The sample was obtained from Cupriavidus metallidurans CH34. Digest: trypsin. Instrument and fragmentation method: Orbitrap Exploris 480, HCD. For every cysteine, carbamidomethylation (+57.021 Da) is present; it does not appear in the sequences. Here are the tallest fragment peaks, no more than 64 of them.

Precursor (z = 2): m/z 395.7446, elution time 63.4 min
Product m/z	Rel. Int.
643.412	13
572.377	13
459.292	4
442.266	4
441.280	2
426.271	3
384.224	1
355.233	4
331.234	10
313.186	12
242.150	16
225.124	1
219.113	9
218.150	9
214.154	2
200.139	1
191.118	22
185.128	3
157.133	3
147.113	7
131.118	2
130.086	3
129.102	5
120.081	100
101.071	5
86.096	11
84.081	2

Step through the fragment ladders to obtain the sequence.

The precursor has m/z 395.7446 and charge 2+, which gives a neutral mass of 789.475 Da.

The y series goes from the C-terminus, and its starting value is water plus a proton (19.018):
y1 147.113: +128.095 = K
y2 218.150: +71.037 = A
y3 331.234: +113.084 = L/I
y4 459.292: +128.058 = Q
y5 572.377: +113.085 = L/I
y6 643.412: +71.035 = A
Delta mass, final y ion to intact peptide (MH+): 147.07 = F

Sequence matched: FALQIAK (theoretical mass 789.475 Da). The steps do not tell L from I, so the letters chosen there are not shown by the ladders.

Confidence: 0.99
Annotation:
147.113 y1
218.150 y2
331.234 y3
459.292 y4
572.377 y5
643.412 y6
219.113 b2
129.102 y1-H2O
130.086 y1-NH3
200.139 y2-H2O
441.280 y4-H2O
442.266 y4-NH3
191.118 a2
157.133 int(AL-CO)
185.128 int(AL)
214.154 int(LQ-CO)
242.150 int(LQ)
313.186 int(ALQ)
355.233 int(LQI)
426.271 int(ALQI)
84.081 imm K-NH3
86.096 imm L/I
101.071 imm Q
120.081 imm F